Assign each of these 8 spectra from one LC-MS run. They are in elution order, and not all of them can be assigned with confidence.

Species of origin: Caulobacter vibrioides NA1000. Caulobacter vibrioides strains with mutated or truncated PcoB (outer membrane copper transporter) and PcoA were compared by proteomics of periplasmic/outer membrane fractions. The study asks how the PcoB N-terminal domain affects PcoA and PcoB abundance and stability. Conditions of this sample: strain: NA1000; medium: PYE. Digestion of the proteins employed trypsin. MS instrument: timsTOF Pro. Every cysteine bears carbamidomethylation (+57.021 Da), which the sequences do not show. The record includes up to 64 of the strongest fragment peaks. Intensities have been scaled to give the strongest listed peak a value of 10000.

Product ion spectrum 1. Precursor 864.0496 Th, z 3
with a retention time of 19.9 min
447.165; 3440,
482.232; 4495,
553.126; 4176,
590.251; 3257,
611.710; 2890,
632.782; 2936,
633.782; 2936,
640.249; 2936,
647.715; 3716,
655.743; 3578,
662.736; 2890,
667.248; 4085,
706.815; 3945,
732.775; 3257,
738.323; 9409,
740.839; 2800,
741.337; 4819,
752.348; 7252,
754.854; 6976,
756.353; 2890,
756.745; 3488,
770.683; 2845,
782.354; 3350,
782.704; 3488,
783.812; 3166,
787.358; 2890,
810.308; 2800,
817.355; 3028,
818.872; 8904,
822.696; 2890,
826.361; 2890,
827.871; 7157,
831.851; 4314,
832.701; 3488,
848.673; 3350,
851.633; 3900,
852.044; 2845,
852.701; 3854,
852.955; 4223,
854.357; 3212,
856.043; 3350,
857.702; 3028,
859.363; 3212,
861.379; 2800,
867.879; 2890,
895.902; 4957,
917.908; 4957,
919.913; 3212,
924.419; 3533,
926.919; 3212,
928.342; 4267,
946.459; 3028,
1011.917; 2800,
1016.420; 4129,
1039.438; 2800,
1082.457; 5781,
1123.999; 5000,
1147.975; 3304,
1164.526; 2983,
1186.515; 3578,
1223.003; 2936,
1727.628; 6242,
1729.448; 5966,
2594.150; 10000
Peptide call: EDTCARPTPGAGAQ(-17.03)IETNPGNCYK
Conf.: less likely
Alternatives: EDTCARPTPGAGAQIETN(-17.03)PGNCYK - less likely
What each peak is (best match): 738.323: y_6+, 1082.457: y_9+, 754.854: b_15++, 926.919: b_18++, 1164.526: y_22-H2O++, 633.782: b_13-H2O++, 861.379: b_17-NH3++, 917.908: b_18-H2O++

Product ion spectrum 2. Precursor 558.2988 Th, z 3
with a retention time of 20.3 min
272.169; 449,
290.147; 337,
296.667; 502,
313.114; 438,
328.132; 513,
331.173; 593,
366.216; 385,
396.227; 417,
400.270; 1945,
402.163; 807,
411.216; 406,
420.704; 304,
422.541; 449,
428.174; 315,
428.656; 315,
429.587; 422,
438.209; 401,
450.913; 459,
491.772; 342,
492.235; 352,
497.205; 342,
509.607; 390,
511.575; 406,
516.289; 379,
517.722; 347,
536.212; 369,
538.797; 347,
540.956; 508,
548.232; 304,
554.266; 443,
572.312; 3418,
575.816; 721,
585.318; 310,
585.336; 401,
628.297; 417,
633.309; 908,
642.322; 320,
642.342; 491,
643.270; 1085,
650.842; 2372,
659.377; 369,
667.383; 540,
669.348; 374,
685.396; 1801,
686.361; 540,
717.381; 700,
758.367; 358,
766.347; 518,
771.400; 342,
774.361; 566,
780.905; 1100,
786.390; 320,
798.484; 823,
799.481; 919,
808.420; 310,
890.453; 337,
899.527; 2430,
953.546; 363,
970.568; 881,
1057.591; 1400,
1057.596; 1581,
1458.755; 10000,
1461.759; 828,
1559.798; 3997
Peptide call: ITSADQSATLIGN(+0.98)KPR
Conf.: almost certain
Alternatives: nothing close
Precursor error: -2.7 ppm; Stretches of unproven order: D5-Q6, G12-N13, P15-R16
What each peak is: 272.169: y_2+, 400.270: y_3+, 572.312: y_5+, 685.396: y_6+, 798.484: y_7+, 899.527: y_8+, 970.568: y_9+, 1057.596: y_10+, 650.842: y_12++, 686.361: y_13++, 1458.755: y_14+, 1559.798: y_15+, 774.361: b_8+, 953.546: y_9-NH3+, 771.400: y_15-H2O++, 402.163: internal-SADQ

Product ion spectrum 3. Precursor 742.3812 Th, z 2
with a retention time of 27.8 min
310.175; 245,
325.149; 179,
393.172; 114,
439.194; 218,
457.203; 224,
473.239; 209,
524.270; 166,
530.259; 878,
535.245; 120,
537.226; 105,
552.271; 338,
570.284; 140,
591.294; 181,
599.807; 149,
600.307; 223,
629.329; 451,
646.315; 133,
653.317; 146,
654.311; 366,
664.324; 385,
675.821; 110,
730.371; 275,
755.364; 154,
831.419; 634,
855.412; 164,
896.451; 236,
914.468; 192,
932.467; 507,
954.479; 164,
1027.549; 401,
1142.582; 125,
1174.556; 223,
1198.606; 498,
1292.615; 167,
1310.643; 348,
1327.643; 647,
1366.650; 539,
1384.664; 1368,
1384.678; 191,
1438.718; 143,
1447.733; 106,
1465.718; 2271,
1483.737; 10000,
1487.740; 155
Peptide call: VGEGNLT(-18.01)TTVGYYK
Conf.: more likely than not
Alternatives: nothing close
What each peak is: 310.175: y_2+, 473.239: y_3+, 530.259: y_4+, 629.329: y_5+, 730.371: y_6+, 831.419: y_7+, 914.468: y_8+, 1027.549: y_9+, 1198.606: y_11+, 599.807: y_11++, 1327.643: y_12+, 664.324: y_12++, 1384.678: y_13+, 457.203: b_5+, 570.284: b_6+, 653.317: b_7+, 855.412: b_9+, 954.479: b_10+, 1174.556: b_12+, 896.451: y_8-H2O+, 591.294: y_11-NH3++, 1310.643: y_12-NH3+, 1366.650: y_13-H2O+, 325.149: b_4-H2O+, 439.194: b_5-H2O+, 552.271: b_6-H2O+, 1483.737: parent+

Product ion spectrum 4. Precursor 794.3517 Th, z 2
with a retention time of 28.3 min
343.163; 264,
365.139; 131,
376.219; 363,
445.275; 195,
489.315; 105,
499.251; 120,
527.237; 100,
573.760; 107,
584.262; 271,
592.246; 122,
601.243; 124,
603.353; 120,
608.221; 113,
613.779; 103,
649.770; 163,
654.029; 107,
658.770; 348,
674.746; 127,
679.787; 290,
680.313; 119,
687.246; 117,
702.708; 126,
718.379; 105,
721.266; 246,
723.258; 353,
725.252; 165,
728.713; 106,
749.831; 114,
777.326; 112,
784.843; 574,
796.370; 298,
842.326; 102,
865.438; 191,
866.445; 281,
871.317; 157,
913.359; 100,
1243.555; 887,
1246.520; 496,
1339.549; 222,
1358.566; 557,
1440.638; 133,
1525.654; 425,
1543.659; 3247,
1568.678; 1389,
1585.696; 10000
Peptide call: LNDPSGDFDNLGATK + an aluminium ion in place of three protons (+23.958 Da) (site open)
Conf.: about even
Alternatives: nothing close
What each peak is: 376.219: y_4+, 603.353: y_6+, 718.379: y_7+, 865.438: y_8+, 343.163: b_3+, 527.237: b_5+, 584.262: b_6+, 723.258: b_7+, 499.251: a_5+

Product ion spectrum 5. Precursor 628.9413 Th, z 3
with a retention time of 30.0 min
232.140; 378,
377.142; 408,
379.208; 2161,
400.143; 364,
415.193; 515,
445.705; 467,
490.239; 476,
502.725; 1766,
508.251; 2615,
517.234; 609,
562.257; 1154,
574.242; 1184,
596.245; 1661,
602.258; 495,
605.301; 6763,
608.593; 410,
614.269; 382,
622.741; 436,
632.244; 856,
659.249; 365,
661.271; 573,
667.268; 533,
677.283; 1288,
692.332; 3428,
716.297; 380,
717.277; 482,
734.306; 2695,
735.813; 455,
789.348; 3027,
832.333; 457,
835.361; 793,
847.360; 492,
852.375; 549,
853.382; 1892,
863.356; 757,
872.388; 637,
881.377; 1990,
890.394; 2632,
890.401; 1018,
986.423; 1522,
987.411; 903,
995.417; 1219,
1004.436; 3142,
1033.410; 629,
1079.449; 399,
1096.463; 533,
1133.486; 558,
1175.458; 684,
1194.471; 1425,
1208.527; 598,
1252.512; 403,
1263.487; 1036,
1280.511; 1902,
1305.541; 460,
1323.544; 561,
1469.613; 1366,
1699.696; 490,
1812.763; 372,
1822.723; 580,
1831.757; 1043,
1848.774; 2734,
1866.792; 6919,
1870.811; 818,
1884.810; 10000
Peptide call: GKNDFDGFNTD(-18.01)SPEFGR
Conf.: highly likely
Alternatives: nothing close
Precursor error: -2.9 ppm; Stretches of unproven order: G1-K2, N3-D4, G16-R17
What each peak is: 232.140: y_2+, 379.208: y_3+, 508.251: y_4+, 605.301: y_5+, 692.332: y_6+, 789.348: y_7+, 890.401: y_8+, 445.705: y_8++, 1004.436: y_9+, 502.725: y_9++, 1208.527: y_11+, 1323.544: y_12+, 735.813: y_13++, 1699.696: y_15+, 415.193: b_4+, 562.257: b_5+, 677.283: b_6+, 734.306: b_7+, 881.377: b_8+, 995.417: b_9+, 1096.463: b_10+, 1280.511: b_12+, 490.239: y_4-H2O+, 872.388: y_8-H2O+, 986.423: y_9-H2O+, 987.411: y_9-NH3+, 1133.486: y_10-H2O+, 596.245: y_11-NH3++, 1305.541: y_12-H2O+, 716.297: b_7-H2O+, 717.277: b_7-NH3+, 863.356: b_8-H2O+, 1079.449: b_10-NH3+, 1175.458: b_11-H2O+, 1263.487: b_12-NH3+, 632.244: b_12-NH3++, 853.382: a_8+, 1252.512: a_12+, 1884.810: parent+, 377.142: internal-NDF, 400.143: internal-NTD(-18.01)S

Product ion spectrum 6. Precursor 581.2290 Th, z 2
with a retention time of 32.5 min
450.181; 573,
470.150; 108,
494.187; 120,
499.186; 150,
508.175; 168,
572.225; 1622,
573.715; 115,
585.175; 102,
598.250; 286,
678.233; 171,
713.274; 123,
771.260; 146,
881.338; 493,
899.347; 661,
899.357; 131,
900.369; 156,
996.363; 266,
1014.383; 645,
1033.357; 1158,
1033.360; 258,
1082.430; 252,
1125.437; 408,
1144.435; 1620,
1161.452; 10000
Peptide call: FDWDGEIGGK, carrying a calcium ion in place of two protons (+37.947 Da) at an undetermined site
Conf.: about even
Alternatives: nothing close
What each peak is: 598.250: y_6+, 713.274: y_7+, 899.357: y_8+, 450.181: y_8++, 1014.383: y_9+, 881.338: y_8-H2O+, 996.363: y_9-H2O+, 499.186: y_9-NH3++, 572.225: parent-H2O++, 1161.452: parent+

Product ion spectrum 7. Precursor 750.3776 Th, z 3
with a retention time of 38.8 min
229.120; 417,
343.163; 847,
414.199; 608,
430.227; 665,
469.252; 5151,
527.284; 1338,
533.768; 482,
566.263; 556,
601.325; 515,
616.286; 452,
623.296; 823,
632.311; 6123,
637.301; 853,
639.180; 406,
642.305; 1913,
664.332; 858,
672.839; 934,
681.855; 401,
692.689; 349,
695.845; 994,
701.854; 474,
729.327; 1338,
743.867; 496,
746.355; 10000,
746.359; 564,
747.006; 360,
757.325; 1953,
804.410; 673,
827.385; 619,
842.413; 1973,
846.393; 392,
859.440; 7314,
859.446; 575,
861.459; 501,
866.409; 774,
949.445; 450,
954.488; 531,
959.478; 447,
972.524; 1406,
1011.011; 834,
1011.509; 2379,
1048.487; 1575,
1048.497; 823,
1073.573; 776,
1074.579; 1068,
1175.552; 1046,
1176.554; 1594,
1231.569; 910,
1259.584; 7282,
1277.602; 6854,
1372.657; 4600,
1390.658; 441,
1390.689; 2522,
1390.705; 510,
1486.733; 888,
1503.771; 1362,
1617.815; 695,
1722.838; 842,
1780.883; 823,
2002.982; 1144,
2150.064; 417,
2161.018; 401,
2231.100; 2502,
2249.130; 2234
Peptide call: VENALDKDYQTILNYGT(-18.01)PGR
Conf.: more likely than not
Alternatives: nothing close
What each peak is: 469.252: y_5+, 632.311: y_6+, 746.359: y_7+, 859.440: y_8+, 430.227: y_8++, 972.524: y_9+, 1073.573: y_10+, 601.325: y_11++, 804.410: y_14++, 1722.838: y_15+, 1011.011: y_18++, 2150.064: y_19+, 229.120: b_2+, 343.163: b_3+, 414.199: b_4+, 527.284: b_5+, 642.305: b_6+, 1048.497: b_9+, 1176.554: b_10+, 1277.602: b_11+, 1390.689: b_12+, 695.845: b_12++, 1503.771: b_13+, 1617.815: b_14+, 1780.883: b_15+, 729.327: y_7-NH3+, 842.413: y_8-NH3+, 2002.982: y_18-H2O+, 1259.584: b_11-H2O+, 1372.657: b_12-H2O+, 1486.733: b_13-NH3+, 743.867: b_13-NH3++, 2249.130: parent+

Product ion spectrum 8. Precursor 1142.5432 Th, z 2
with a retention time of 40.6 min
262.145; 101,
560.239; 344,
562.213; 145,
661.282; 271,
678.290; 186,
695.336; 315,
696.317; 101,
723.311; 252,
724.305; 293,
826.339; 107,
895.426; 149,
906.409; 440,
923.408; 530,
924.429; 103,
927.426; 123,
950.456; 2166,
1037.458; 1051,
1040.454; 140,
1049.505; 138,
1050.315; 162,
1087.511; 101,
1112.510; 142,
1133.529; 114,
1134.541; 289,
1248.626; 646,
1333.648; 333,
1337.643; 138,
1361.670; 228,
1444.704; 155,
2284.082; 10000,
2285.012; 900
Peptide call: GEMLQ(+0.98)YTVNPSIPASTFNADK
Conf.: highly likely
Alternatives: nothing close
Precursor error: -0.5 ppm; Stretches of unproven order: G1-E2, M3-Q5, Y6-V8, P10-I12, P13-S15, T16-K21
What each peak is: 695.336: y_6+, 950.456: y_9+, 1361.670: y_13+, 1049.505: y_19++, 560.239: b_5+, 923.408: b_8+, 1037.458: b_9+, 895.426: a_8+, 1133.529: parent-H2O++, 2284.082: parent+